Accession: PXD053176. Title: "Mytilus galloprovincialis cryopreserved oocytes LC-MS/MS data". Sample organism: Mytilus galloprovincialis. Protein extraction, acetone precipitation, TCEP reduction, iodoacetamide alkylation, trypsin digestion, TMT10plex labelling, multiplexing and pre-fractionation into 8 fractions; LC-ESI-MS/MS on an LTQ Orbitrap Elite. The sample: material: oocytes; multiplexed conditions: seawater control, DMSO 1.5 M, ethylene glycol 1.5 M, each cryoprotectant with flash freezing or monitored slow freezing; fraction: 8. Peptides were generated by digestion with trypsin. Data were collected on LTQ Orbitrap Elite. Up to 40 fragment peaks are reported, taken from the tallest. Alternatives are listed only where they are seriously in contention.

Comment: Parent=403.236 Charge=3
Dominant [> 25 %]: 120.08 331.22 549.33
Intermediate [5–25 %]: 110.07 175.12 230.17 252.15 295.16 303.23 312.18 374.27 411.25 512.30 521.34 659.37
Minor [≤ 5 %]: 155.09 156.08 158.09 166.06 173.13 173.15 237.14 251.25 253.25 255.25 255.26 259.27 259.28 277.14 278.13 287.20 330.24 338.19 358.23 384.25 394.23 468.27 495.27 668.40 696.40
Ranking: {"(tmt)-TAFFTVHR": "good"}
Formula: C54[13C]4H87N14[15N]O13; Calculated mass: 1206.6712 Da; Matched intensity: 88%
Ions assigned: 175.12: y1; 312.18: y2; 411.25: y3; 512.30: y4; 659.37: y5; 331.22: b1; 549.33: b3; 696.40: b4; 158.09: y1-NH3; 295.16: y2-NH3; 394.23: y3-NH3; 495.27: y4-NH3; 384.25: b2-H2O; 303.23: a1; 374.27: a2; 521.34: a3; 668.40: a4; 237.14: int VH; 338.19: int TVH; 110.07: Imm-H; 120.08: Imm-F; 230.17: intact tag